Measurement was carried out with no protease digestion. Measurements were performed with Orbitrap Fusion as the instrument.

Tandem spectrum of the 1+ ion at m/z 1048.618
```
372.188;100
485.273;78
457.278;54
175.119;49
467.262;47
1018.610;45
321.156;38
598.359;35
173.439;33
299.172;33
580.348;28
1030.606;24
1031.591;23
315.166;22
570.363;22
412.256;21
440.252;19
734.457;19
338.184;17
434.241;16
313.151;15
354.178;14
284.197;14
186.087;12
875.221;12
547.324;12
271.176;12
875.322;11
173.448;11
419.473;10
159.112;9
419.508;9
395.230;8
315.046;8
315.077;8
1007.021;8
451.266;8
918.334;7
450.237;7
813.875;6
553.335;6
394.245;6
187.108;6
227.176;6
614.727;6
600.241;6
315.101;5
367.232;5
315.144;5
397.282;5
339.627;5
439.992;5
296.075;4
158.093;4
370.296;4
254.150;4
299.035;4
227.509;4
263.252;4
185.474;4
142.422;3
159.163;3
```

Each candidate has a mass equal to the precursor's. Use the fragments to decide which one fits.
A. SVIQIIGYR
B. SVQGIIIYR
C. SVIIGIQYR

Choose B, SVQGIIIYR. Matched b and y ions by option: 3 for A, 9 for B and 3 for C.

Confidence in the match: 99%
Fragment matches:
mz,ion
372.188,b4
485.273,b5
457.278,a5
175.119,y1
467.262,b5-H2O
598.359,b6
299.172,internal QGI
580.348,b6-H2O
1030.606,prec-H2O
1031.591,prec-NH3
315.166,b3
570.363,a6
412.256,internal QGII
734.457,y6
338.184,y2
354.178,b4-H2O
284.197,internal GII
186.087,internal QG
547.324,y4-NH3
159.112,a2
451.266,y3
187.108,b2
227.176,internal II
397.282,internal GIII
158.093,internal QG-CO